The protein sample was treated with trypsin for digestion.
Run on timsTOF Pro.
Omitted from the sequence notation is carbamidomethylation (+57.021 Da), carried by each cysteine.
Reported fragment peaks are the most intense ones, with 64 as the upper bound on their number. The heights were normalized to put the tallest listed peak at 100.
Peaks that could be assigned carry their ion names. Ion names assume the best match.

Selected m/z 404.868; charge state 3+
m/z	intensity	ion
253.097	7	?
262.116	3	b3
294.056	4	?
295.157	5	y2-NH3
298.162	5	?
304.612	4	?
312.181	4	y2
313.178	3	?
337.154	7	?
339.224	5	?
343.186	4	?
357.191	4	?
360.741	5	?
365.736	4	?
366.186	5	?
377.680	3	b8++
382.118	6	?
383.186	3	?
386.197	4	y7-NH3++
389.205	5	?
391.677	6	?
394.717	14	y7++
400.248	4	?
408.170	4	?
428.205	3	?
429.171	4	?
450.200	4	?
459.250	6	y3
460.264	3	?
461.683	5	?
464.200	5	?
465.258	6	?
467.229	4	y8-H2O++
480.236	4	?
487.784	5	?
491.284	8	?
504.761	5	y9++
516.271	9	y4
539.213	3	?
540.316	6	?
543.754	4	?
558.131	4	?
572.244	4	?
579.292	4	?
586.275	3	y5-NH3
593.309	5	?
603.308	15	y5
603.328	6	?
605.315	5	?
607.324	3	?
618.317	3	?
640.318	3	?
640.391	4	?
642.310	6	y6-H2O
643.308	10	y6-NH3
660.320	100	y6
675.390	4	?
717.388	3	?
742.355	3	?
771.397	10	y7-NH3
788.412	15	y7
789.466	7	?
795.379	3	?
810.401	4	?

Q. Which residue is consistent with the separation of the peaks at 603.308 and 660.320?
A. The peaks are 57.012 apart, matching glycine (G) with residue mass 57.021.

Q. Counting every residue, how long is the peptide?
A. Number of residues: 11.

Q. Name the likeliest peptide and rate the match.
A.
- GFGYKGSGFHR (99%)

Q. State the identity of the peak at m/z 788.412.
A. m/z 788.412 is assigned as y7, that is, the last 7 residues (KGSGFHR), charge 1+.

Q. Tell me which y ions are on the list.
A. y2, y3, y4, y5, y6, y7 and y9.

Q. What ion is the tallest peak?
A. It is y6 at m/z 660.320: the last 6 residues (GSGFHR), charge 1+.

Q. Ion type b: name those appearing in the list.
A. b3 and b8.